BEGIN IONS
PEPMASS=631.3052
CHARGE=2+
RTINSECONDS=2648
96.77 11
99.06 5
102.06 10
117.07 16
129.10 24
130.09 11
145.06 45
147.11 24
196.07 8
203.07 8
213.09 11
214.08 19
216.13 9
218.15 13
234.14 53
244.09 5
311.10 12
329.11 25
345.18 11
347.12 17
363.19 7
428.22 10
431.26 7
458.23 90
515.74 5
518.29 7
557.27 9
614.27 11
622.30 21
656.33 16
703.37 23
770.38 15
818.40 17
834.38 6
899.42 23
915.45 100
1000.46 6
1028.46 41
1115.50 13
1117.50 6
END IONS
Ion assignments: 102.06: imm. E; 129.10: y1-H2O; 130.09: y1-NH3; 147.11: y1; 216.13: y2-H2O; 234.14: y2; 345.18: y3-H2O; 363.19: y3; 428.22: b3; 515.74: y9-H2O++; 557.27: b4; 622.30: prec-H2O++; 656.33: b5; 770.38: b6; 834.38: y7; 899.42: b7; 1000.46: a8; 1028.46: b8; 1115.50: b9
Proposed sequence: (cam)-RVDEVNEESK
Reliability: 0.45
Lower-ranked matches: RVD(cam)EVNEESK (0.20)
Same sequence; the site is what is uncertain.
Precursor neutral mass: 1260.596 Da

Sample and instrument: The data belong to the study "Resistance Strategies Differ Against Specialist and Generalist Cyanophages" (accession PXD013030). Protein cleavage by trypsin. Instrument and fragmentation method: Q Exactive, HCD.